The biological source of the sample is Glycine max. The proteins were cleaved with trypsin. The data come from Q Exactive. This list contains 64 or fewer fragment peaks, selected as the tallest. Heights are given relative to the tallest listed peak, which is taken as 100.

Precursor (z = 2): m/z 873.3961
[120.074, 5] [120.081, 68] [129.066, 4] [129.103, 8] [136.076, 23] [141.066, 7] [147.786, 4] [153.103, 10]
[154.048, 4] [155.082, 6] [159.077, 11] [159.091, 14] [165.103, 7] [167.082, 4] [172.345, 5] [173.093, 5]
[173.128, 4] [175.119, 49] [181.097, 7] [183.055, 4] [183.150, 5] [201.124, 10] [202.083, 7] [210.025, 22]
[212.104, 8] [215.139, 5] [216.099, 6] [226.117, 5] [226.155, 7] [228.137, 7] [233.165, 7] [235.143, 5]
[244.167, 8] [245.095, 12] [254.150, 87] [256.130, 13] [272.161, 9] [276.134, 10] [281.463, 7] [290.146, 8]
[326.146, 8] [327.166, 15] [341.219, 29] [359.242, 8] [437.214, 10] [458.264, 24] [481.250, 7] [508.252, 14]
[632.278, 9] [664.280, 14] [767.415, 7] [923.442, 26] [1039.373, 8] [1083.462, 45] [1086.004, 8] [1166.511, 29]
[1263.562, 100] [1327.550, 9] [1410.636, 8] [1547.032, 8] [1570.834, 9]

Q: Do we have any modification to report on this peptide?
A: Yes, it has oxidation on M6 and carbamidomethylation on C7.

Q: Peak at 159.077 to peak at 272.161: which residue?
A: Spacing 113.084 -> leucine or isoleucine (L/I), residue mass 113.084.

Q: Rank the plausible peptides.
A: GTLFPM[+15.9949]C[+57.0215]GMNLAFDR
Assignment confidence: 99%

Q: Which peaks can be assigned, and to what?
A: 120.081 immonium F, 141.066 b2-H2O, 159.077 b2, 175.119 y1, 215.139 internal-TL, 244.167 a3, 245.095 internal-PM[+15.9949], 254.150 b3-H2O, 272.161 b3, 290.146 y2, 437.214 y3, 508.252 y4, 664.280 y11²⁺, 923.442 y8, 1083.462 y9, 1166.511 y10-CH4SO, 1263.562 y11-CH4SO, 1327.550 y11, 1410.636 y12-CH4SO

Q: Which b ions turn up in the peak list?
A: b2 and b3.

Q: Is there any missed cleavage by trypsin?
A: None were missed.